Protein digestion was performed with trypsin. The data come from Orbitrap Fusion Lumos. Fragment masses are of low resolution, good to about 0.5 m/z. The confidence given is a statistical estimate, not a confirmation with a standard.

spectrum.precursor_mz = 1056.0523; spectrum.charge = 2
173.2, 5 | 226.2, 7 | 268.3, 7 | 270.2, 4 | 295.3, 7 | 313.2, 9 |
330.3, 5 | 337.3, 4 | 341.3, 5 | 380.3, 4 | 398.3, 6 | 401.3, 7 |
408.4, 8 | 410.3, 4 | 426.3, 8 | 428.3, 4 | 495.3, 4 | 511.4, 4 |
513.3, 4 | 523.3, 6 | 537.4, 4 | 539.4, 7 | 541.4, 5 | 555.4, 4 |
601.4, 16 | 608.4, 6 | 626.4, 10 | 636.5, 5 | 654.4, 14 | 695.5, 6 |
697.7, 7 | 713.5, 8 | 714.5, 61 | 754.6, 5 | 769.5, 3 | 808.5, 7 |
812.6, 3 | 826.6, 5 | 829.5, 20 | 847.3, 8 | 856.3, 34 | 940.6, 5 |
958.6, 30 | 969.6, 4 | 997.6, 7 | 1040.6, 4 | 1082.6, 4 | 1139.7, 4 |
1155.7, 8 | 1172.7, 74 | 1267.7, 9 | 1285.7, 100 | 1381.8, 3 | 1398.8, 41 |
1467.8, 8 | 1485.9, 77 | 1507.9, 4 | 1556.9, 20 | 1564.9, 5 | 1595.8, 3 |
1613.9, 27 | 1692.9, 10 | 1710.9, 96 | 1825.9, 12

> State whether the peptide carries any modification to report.
No reportable modification.

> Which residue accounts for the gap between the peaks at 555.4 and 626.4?
A difference of 71.0 is observed; it matches alanine (A), residue mass 71.0.

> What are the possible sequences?
* ATIDPGASILDVEDIRQLGQ	99%

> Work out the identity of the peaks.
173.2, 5 b2 | 226.2, 7 n/a | 268.3, 7 b3-H2O | 270.2, 4 n/a | 295.3, 7 n/a | 313.2, 9 n/a |
330.3, 5 n/a | 337.3, 4 n/a | 341.3, 5 n/a | 380.3, 4 n/a | 398.3, 6 n/a | 401.3, 7 b4 |
408.4, 8 n/a | 410.3, 4 n/a | 426.3, 8 n/a | 428.3, 4 y4-NH3 | 495.3, 4 n/a | 511.4, 4 n/a |
513.3, 4 n/a | 523.3, 6 n/a | 537.4, 4 b6-H2O | 539.4, 7 n/a | 541.4, 5 n/a | 555.4, 4 b6 |
601.4, 16 y5 | 608.4, 6 b7-H2O | 626.4, 10 b7 | 636.5, 5 n/a | 654.4, 14 n/a | 695.5, 6 b8-H2O |
697.7, 7 n/a | 713.5, 8 b8 | 714.5, 61 y6 | 754.6, 5 n/a | 769.5, 3 n/a | 808.5, 7 b9-H2O |
812.6, 3 y7-NH3 | 826.6, 5 b9 | 829.5, 20 y7 | 847.3, 8 n/a | 856.3, 34 y16²⁺ | 940.6, 5 y8-H2O |
958.6, 30 y8 | 969.6, 4 n/a | 997.6, 7 n/a | 1040.6, 4 y9-NH3 | 1082.6, 4 n/a | 1139.7, 4 n/a |
1155.7, 8 y10-NH3 | 1172.7, 74 y10 | 1267.7, 9 y11-H2O | 1285.7, 100 y11 | 1381.8, 3 y12-NH3 | 1398.8, 41 y12 |
1467.8, 8 y13-H2O | 1485.9, 77 y13 | 1507.9, 4 n/a | 1556.9, 20 y14 | 1564.9, 5 n/a | 1595.8, 3 y15-H2O |
1613.9, 27 y15 | 1692.9, 10 y16-H2O | 1710.9, 96 y16 | 1825.9, 12 y17